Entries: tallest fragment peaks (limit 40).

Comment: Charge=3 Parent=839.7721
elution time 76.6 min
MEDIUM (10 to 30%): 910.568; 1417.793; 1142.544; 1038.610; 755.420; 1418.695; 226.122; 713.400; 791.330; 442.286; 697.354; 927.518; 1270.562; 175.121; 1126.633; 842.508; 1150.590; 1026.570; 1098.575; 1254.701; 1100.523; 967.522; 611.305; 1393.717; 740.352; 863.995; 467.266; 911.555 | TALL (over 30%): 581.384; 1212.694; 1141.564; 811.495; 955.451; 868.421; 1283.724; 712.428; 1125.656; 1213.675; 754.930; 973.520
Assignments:
y1 +R 175.121
y4 +PLG 442.286
y9 927.518
y12 +LDV 1254.701
y16²⁺ 863.995
b9 791.330
Best candidate: PSSSSSSGNPLVYLDVDANGKPLGR
Reliability: probable
Next best: none
Modified residues: none; Molecular formula: C107H173N31O39; Theoretical neutral mass: 2516.2507 Da; Bond coverage: 5 of 24; Precursor neutral mass: 2516.294 Da; Order taken from the database: P1-N9, P10-Y13, L14-V16, D17-K21, P22-G24

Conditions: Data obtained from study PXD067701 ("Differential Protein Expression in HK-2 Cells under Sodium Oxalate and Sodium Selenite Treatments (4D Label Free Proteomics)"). Biological source: Homo sapiens. Sample conditions: strain: HK-2; material: cells. Proteins were cut into peptides with trypsin. Instrument = Q Exactive; fragmentation = HCD.